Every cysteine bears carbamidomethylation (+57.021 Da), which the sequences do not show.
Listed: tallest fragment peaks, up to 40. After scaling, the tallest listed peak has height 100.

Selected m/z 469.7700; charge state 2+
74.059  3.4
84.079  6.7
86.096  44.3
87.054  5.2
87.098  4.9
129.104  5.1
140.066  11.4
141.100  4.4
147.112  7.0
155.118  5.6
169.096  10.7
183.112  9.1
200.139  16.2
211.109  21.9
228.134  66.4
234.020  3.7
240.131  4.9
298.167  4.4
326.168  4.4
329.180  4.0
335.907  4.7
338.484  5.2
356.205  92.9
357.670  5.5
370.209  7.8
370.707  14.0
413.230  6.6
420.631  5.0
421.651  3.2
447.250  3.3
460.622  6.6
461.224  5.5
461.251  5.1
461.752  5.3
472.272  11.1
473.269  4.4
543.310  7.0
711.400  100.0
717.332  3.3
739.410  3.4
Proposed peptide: INPAAPLDK (99%)
Monoisotopic mass: 937.5233 Da
Error: +2.3 ppm
Share of listed intensity explained: 77%
Backbone bonds with an ion: 5 of 8
Observed mass: 937.525 Da
Order taken from the database: P3-A4, P6-D8
Marked peaks: 147.112 y1; 472.272 y4; 543.310 y5; 711.400 y7; 356.205 y7(2+); 413.230 y8(2+); 228.134 b2; 129.104 y1-H2O; 211.109 b2-NH3; 200.139 a2; 461.251 precursor-NH3(2+); 141.100 PA-CO internal; 169.096 PA internal; 326.168 PLD internal; 86.096 imm L/I; 87.054 imm N; 87.098 imm L/I+i; 461.752 precursor-NH3(2+)+i

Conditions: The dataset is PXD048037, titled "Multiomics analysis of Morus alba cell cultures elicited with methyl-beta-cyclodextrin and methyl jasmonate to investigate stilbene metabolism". In terms of species, the sample is from Morus alba. Sample details: material: suspension culture cells; extract: total protein, phenol extraction, tryptic digest. Proteolysis was carried out with trypsin. The measurements used 6550 iFunnel Q-TOF LC/MS as the mass spectrometer and CID for fragmentation.